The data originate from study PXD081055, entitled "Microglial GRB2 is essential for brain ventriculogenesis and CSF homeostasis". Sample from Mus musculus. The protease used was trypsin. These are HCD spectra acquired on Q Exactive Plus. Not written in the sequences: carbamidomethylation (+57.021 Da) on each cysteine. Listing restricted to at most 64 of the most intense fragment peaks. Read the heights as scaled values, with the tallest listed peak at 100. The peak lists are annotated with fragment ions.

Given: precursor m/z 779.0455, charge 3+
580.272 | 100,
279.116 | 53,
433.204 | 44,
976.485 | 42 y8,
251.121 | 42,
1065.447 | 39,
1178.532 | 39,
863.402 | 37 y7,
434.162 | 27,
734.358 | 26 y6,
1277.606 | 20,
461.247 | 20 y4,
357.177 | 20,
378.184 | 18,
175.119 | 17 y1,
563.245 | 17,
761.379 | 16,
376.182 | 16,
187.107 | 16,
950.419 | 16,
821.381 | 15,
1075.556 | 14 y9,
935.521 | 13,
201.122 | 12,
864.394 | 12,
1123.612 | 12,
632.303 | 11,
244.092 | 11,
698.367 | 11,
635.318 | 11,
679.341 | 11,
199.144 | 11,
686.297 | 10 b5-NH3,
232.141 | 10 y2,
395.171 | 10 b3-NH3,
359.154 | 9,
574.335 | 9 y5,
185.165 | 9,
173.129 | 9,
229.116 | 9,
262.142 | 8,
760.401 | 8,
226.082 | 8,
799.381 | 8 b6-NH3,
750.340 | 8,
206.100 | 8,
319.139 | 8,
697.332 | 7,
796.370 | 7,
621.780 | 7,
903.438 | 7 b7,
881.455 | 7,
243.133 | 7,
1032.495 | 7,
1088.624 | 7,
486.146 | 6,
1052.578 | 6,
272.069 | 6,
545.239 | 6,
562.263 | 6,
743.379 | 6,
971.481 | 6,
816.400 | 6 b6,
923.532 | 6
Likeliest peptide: QPWYQLSNNEVIECITQGR (0.99)
Calculated monoisotopic mass: 2334.1063 Da
Precursor error: +3.6 ppm
Explained intensity: 21%
Cleavages seen: 10 of 18
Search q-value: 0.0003
Protein match: BDNF/NT-3 growth factors receptor (Ntrk2, P15209)
Protein's organism: Mus musculus
Order not shown by the fragments: Q1-L6, N8-E10, T16-Q17